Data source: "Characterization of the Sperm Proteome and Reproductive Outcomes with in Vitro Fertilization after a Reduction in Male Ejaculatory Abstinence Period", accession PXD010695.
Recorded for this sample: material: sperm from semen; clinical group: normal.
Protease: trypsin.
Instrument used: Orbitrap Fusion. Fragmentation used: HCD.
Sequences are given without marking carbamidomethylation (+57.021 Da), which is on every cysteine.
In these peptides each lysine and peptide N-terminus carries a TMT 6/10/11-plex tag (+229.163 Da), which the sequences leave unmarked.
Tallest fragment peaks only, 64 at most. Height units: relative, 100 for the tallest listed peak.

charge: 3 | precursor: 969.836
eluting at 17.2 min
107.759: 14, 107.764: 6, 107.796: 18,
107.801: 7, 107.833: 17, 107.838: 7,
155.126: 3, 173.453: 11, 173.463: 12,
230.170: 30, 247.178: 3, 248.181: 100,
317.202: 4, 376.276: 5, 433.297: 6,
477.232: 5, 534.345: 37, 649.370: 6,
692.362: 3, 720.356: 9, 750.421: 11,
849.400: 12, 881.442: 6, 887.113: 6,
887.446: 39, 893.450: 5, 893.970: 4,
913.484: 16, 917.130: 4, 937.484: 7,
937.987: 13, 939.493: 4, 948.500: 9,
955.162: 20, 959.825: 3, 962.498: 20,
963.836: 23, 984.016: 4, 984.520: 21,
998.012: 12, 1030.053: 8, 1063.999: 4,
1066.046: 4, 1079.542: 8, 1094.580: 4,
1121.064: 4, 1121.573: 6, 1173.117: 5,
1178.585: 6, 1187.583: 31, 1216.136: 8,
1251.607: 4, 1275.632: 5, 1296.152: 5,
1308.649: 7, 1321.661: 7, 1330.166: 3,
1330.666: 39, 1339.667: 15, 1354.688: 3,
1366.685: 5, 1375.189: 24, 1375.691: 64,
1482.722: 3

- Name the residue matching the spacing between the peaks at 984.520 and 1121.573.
  The spacing of 137.053 matches histidine (H), whose residue mass is 137.059.

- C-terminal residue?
  Lysine, symbol K.

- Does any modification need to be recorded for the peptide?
  No, nothing to report.

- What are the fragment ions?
  tag ion	230.170
y1	376.276
y2	433.297
y3	534.345
y4	649.370
internal KSCS	692.362
y5	750.421
b13^2	893.970
y6	913.484
b14^2	962.498
parent-H2O^3	963.836
y7	984.520
b15^2	998.012
b16^2	1079.542
b17-H2O^2	1121.064
y8	1121.573
y9	1178.585
b18^2	1187.583
y11	1366.685

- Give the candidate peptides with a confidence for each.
  TKSCSGVEFSTSGHAYTDTGK [secure, 99%]

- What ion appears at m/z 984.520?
  The ion observed at m/z 984.520 is y7. It represents the last 7 residues (AYTDTGK), charge 1+.

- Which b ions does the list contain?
  b13, b14, b15, b16 and b18.

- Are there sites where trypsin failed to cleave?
  1 left uncut: after K2.